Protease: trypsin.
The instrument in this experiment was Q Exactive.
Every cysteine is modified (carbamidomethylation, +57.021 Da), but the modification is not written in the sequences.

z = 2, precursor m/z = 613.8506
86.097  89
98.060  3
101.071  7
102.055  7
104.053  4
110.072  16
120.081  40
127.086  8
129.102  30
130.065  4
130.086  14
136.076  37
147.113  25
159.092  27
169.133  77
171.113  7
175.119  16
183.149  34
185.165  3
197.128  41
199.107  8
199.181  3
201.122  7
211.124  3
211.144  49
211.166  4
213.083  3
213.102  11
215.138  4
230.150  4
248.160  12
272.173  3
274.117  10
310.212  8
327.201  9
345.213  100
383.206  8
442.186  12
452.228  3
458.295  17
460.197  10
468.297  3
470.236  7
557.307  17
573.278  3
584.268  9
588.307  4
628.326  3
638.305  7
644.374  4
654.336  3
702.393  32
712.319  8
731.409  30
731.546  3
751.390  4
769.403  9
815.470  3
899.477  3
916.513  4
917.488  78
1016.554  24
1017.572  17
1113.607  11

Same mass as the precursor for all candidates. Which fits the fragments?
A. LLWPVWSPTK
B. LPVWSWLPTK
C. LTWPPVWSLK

B

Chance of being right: 0.99
Fragment matches: 86.10 imm(L/I), 129.10 y1-H2O, 130.09 y1-NH3, 147.11 y1, 159.09 imm(W), 169.13 PV-CO internal, 171.11 PT-CO internal, 183.15 a2, 197.13 PV internal, 199.11 PT internal, 211.14 b2, 230.15 y2-H2O, 248.16 y2, 274.12 WS internal, 310.21 b3, 327.20 y3-H2O, 345.21 y3, 383.21 PVW internal, 442.19 WSW-H2O internal, 458.30 y4, 460.20 WSW internal, 470.24 PVWS internal, 557.31 y9^2, 573.28 WSWL internal, 644.37 y5, 731.41 y6, 751.39 b6-H2O, 769.40 b6, 899.48 y7-H2O, 917.49 y7, 1016.55 y8, 1113.61 y9